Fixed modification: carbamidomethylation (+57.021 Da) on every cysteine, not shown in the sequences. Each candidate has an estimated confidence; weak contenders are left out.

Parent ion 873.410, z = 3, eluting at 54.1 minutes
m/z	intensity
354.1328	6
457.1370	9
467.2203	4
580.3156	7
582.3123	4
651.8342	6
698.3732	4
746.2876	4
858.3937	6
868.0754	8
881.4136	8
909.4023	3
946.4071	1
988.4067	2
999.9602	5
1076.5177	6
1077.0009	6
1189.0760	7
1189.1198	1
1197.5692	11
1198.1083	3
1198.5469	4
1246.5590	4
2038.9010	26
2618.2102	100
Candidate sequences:
#1 SHELIFENETHQSAHCYQFLK [90%]
Formula: C116H168N32O36S
Calculated monoisotopic mass: 2617.2020 Da
Intensity explained: 65%
Cleavages seen: 5 of 20
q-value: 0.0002
Precursor neutral mass: 2617.208 Da
Interpreted peaks: p 2618.2102 | y16 2038.9010 | y19^2+ 1197.5692 | b5 580.3156 | y17^2+ 1076.5177 | b4 467.2203 | y5 698.3732 | y15^2+ 946.4071

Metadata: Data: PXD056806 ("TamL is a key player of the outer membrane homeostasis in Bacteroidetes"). Sample: Flavobacterium johnsoniae. Sample details: medium: CYE medium. Peptides were produced with trypsin as the protease. The instrument used was timsTOF Pro.